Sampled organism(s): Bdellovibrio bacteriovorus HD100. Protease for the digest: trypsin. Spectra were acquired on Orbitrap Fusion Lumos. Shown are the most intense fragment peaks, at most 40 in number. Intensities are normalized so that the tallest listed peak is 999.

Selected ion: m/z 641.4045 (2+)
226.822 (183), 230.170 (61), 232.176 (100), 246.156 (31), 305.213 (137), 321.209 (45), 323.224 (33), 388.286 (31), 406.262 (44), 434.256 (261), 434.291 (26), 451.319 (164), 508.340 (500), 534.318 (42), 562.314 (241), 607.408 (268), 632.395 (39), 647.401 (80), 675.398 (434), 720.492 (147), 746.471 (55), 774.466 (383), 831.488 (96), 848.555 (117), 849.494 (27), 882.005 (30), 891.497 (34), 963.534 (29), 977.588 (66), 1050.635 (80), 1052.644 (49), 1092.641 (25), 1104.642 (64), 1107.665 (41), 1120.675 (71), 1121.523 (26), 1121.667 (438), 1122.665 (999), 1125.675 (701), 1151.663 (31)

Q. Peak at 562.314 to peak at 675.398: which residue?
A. Difference 113.084, in line with leucine or isoleucine (L/I) (residue mass 113.084).

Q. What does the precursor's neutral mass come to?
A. It comes to 1280.794 Da, via (m/z − 1.00728) × 2.

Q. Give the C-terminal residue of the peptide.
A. Lysine, i.e. K.

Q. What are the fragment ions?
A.
* 451.32 = y1
* 508.34 = y2
* 607.41 = y3
* 720.49 = y4
* 562.31 = b3
* 675.40 = b4
* 774.47 = b5
* 831.49 = b6
* 434.29 = y1-NH3
* 534.32 = a3
* 647.40 = a4
* 746.47 = a5
* 632.40 = precursor-H2O^2
* 305.21 = cleaved tag

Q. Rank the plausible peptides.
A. (tmtpro)-ADALVGK(tmtpro)
Confidence: 0.85

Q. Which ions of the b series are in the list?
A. b3, b4, b5 and b6.

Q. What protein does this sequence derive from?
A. Complement C3 (C3, Q2UVX4, Bos taurus), residues 315 to 321.

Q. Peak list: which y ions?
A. y1, y2, y3 and y4.